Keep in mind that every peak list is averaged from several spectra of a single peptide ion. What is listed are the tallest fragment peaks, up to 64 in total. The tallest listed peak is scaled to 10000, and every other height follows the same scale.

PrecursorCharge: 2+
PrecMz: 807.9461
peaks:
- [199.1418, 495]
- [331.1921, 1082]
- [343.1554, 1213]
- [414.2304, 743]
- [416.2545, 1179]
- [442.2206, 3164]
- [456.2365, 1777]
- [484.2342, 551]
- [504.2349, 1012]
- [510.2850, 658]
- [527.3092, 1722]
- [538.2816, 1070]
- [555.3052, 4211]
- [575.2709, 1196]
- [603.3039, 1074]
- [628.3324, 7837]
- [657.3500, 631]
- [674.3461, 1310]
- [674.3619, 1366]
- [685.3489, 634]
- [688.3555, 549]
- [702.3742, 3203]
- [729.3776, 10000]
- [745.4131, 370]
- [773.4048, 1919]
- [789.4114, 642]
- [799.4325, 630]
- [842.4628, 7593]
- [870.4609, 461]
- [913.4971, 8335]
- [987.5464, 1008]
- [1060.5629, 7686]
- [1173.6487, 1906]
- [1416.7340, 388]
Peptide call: VVDQLFALTPDAAVR [secure]
Formula: C73H119N19O22 | Matched intensity: 88%
Identified fragments:
y4 416.2545
y6 628.3324
y7 729.3776
y8 842.4628
y9 913.4971
y10 1060.5629
y11 1173.6487
y13 1416.7340
b2 199.1418
b4 442.2206
b5 555.3052
b6 702.3742
b7 773.4048
b9 987.5464
b5-17 538.2816
b6-17 685.3489
a4 414.2304
a5 527.3092
a7 745.4131
p-17^2 799.4325
VDQ internal 343.1554
VDQL internal 456.2365
DQLF internal 504.2349

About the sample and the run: Source organism: Zea mays. Fragmentation: CID.